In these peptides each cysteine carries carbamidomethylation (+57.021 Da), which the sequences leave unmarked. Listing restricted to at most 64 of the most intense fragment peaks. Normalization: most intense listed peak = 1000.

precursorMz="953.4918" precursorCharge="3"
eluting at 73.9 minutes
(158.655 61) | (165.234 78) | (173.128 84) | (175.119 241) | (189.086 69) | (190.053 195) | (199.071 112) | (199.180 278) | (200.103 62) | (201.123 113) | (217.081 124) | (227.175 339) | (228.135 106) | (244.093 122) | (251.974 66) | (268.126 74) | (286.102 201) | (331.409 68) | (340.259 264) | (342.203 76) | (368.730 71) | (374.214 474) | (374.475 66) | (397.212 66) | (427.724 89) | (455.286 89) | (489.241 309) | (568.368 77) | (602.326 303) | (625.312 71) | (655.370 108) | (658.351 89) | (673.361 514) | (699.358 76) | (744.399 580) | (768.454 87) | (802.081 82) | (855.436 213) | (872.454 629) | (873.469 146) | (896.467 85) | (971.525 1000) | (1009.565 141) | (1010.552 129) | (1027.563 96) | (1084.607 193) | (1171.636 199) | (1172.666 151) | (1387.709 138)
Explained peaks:
  175.119 y1 +R
  374.214 y3 +QA
  489.241 y4 +D
  602.326 y5 +L
  673.361 y6 +A
  744.399 y7 +A
  872.454 y8 +Q
  971.525 y9 +V
  1084.607 y10 +I
  1171.636 y11 +S
  1387.709 y13 +SE
  227.175 b2 +IL
  340.259 b3 +L
  568.368 b5 +LD
  768.454 b7 +EA
  1027.563 b10 +TSA
  855.436 y8-NH3
  427.724 y8-H2O++
  199.180 a2
  173.128 int. SI-CO
  189.086 int. TS
  199.071 int. SE-H2O
  200.103 int. QA
  201.123 int. SI
  217.081 int. SE
  228.135 int. VQ
  244.093 int. DQ
  342.203 int. LLD
  455.286 int. LLLD
Shortlist:
  ILLLDEATSALDSESESIVQAALDQAR, probability 0.99
Modifications: none
Monoisotopic mass: 2857.4557 Da
Cleavages seen: 16 of 26
Neutral mass: 2857.454 Da
Order not fixed by the main ion series: L4-D5, E6-A7, T8-A10, L11-E14, S15-E16, Q25-A26

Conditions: Digestion was done with trypsin. Spectra from Orbitrap Fusion Lumos.